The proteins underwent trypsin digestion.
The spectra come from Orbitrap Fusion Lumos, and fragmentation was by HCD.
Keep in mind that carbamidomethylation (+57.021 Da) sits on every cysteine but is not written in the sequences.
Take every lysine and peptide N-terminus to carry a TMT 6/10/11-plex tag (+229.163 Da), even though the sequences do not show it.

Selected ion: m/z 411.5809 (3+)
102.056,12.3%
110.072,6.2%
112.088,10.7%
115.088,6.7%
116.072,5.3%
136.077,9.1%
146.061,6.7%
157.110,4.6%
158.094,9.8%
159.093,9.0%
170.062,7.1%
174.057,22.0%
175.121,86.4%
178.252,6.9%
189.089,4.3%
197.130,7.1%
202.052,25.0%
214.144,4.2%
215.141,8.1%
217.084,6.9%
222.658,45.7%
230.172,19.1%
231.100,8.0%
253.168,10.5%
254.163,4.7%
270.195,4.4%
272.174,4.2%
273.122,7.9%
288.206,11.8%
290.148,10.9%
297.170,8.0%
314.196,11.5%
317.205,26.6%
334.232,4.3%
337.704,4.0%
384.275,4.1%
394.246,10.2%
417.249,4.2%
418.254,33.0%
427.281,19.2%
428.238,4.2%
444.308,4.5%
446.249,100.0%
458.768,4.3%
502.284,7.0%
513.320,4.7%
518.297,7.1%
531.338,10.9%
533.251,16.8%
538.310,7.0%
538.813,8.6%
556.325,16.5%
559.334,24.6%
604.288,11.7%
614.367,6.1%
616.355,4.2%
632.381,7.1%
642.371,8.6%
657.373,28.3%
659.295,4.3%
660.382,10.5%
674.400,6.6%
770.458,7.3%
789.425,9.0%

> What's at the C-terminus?
Arginine, written R.

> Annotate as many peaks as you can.
immonium E at 102.056, immonium R-NH3 at 112.088, y1-H2O at 157.110, y1-NH3 at 158.094, y1 at 175.121, int(IT-H2O) at 197.130, y3-NH3++ at 214.144, int(IT) at 215.141, y3++ at 222.658, cleaved tag at 230.172, int(TE) at 231.100, int(LR) at 270.195, y2-NH3 at 314.196, b1 at 317.205, y5++ at 337.704, y6++ at 394.246, a2 at 418.254, y3-NH3 at 427.281, b2-H2O at 428.238, y3 at 444.308, b2 at 446.249, y7++ at 458.768, a3 at 531.338, y4-NH3 at 556.325, b3 at 559.334, b4-H2O at 642.371, y5-NH3 at 657.373, b4 at 660.382, y5 at 674.400, y6-NH3 at 770.458, b5 at 789.425

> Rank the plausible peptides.
SEITELRR
Certainty: 0.99
Not ruled out: none

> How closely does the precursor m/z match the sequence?
The deviation from the calculated m/z of 411.5769 is +9.8 ppm.